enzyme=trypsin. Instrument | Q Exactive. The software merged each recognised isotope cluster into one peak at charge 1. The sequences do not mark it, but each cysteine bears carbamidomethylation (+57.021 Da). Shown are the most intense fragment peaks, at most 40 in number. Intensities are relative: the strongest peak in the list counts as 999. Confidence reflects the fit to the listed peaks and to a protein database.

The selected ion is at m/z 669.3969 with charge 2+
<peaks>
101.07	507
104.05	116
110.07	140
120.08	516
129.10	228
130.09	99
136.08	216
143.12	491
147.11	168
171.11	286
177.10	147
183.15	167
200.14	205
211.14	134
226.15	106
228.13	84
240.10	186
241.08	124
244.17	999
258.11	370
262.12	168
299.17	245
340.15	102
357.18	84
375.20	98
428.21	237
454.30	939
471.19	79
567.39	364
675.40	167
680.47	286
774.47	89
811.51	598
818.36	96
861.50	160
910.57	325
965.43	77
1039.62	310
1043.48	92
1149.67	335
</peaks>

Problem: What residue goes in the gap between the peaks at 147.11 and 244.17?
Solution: The spacing of 97.06 matches proline (P), whose residue mass is 97.05.

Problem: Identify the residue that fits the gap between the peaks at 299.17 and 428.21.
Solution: Observed difference: 129.04. Matching residue: glutamate (E). Residue mass: 129.04.

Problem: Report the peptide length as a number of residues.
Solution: Length: 12 residues.

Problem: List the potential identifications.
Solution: GLQEVMLLPLPK (high)

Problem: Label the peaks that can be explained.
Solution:
- y2, 244.17
- y4, 454.30
- y7, 811.51
- Imm-Q, 101.07
- a2, 143.12
- int QE, 258.11
- y5, 567.39
- y10-18, 1149.67
- y8, 910.57
- y9, 1039.62
- b2, 171.11
- y6, 680.47
- b3, 299.17
- b4, 428.21
- y1-18, 129.10
- int QE-18, 240.10
- y1, 147.11
- int LP-28, 183.15
- int LP, 211.14
- Imm-M, 104.05
- y2-18, 226.15
- y1-17, 130.09
- int QEV, 357.18

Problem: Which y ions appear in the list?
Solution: y1, y2, y4, y5, y6, y7, y8 and y9.

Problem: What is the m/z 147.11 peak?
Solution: m/z 147.11, ion y1, the last residue (K), charge 1+.